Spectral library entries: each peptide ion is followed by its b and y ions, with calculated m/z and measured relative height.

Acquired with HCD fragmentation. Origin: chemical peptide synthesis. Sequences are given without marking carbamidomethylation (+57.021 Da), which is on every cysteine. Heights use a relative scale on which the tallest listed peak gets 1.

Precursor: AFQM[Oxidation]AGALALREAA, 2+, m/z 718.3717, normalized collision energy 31
> 161.092 = 0.150 y2
> 219.113 = 0.260 b2
> 347.171 = 0.330 b3
> 494.207 = 0.140 b4
> 559.320 = 0.040 y5
> 609.319 = 0.200 y12++
> 622.265 = 0.090 b6
> 630.357 = 0.350 y6
> 638.329 = 0.120 b12++
> 806.387 = 0.050 b8
> 814.478 = 0.670 y8
> 942.537 = 1.000 y10
> 1089.572 = 0.500 y11
> 1217.631 = 0.140 y12

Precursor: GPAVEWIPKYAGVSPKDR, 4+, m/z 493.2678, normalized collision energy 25
> 155.081 = 0.270 b2
> 175.119 = 0.020 y1
> 226.119 = 0.160 b3
> 258.150 = 0.040 y4++
> 301.666 = 0.030 y5++
> 325.187 = 0.050 b4
> 406.559 = 0.150 y11+++
> 444.254 = 0.030 y12+++
> 454.230 = 0.020 b5
> 489.774 = 0.020 b9++
> 496.762 = 0.040 y9++
> 506.281 = 0.130 y13+++
> 515.294 = 0.050 y4
> 549.295 = 0.420 y14+++
> 560.809 = 0.020 y10++
> 582.318 = 0.530 y15+++
> 599.317 = 0.020 b17+++
> 602.326 = 0.030 y5
> 605.997 = 1.000 y16+++
> 609.336 = 0.350 y11++
> 638.348 = 0.020 y17+++
> 640.309 = 0.030 b6
> 665.878 = 0.060 y12++
> 758.416 = 0.010 y7
> 758.917 = 0.080 y13++
> 823.438 = 0.060 y14++

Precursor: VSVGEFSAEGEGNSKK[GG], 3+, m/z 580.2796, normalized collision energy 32
> 131.081 = 0.060 y1++
> 187.108 = 0.560 b2
> 261.156 = 0.340 y1
> 286.176 = 0.010 b3
> 295.666 = 0.060 y4++
> 324.177 = 0.030 y5++
> 343.198 = 0.030 b4
> 388.698 = 0.050 y6++
> 389.251 = 0.240 y2
> 472.240 = 0.060 b5
> 476.283 = 0.370 y3
> 481.731 = 0.040 y8++
> 517.249 = 0.050 y9++
> 560.765 = 0.040 y10++
> 590.326 = 0.330 y4
> 619.309 = 0.040 b6
> 634.299 = 0.120 y11++
> 647.347 = 0.940 y5
> 698.821 = 0.090 y12++
> 706.341 = 0.030 b7
> 727.331 = 0.110 y13++
> 776.390 = 0.320 y6
> 776.866 = 0.050 y14++
> 777.378 = 0.170 b8
> 820.382 = 0.070 y15++
> 833.411 = 1.000 y7
> 906.420 = 0.030 b9
> 962.454 = 0.330 y8
> 963.442 = 0.180 b10
> 1033.491 = 0.250 y9
> 1120.523 = 0.320 y10
> 1267.591 = 0.100 y11
> 1396.634 = 0.020 y12
> 1453.655 = 0.030 y13

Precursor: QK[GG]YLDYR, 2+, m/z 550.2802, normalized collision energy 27
> 175.119 = 0.050 y1
> 338.182 = 1.000 y2
> 371.204 = 0.030 b2
> 453.209 = 0.160 y3
> 486.251 = 0.020 y6++
> 534.267 = 0.020 b3
> 566.293 = 0.120 y4
> 729.357 = 0.400 y5
> 762.378 = 0.070 b5
> 971.495 = 0.020 y6